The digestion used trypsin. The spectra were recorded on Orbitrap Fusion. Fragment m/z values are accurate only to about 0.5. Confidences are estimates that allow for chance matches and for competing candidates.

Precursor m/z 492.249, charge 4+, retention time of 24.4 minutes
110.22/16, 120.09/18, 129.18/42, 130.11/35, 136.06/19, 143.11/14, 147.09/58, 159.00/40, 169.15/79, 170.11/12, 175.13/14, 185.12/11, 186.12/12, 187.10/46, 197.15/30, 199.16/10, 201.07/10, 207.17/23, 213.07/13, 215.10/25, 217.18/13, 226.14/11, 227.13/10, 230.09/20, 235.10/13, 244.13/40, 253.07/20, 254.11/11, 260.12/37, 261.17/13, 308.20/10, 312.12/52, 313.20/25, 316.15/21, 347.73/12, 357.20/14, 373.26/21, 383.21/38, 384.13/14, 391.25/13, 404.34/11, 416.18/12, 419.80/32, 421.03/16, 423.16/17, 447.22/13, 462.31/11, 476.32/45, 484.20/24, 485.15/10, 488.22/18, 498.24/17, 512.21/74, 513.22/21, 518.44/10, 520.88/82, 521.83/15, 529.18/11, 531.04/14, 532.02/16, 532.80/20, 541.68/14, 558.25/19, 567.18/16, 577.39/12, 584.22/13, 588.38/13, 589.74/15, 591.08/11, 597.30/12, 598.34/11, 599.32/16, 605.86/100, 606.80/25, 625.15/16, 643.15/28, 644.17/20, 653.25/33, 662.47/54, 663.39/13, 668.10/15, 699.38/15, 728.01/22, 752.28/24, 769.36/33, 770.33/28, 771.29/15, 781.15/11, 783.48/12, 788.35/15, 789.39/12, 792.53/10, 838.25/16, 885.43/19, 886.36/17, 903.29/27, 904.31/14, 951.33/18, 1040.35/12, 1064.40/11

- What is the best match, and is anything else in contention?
  PVDAEMLGLHDYHDIIK
Chance of being right: 99%

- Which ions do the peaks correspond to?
  136.06: immonium Y, 147.09: y1, 169.15: a2, 187.10: y3^2, 197.15: b2, 260.12: y2, 312.12: b3, 373.26: y3, 383.21: b4, 384.13: b4+i, 488.22: y4, 512.21: b5, 513.22: b5+i, 520.88: y8^2, 577.39: y9^2, 589.74: b11^2, 605.86: y10^2, 662.47: y11^2, 728.01: y12^2, 788.35: y6 or b14-18^2, 792.53: y13^2, 885.43: y15^2 or y7-18

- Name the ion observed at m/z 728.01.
  Ion y12^2 is the peak at m/z 728.01: the last 12 residues (MLGLHDYHDIIK), charge 2+.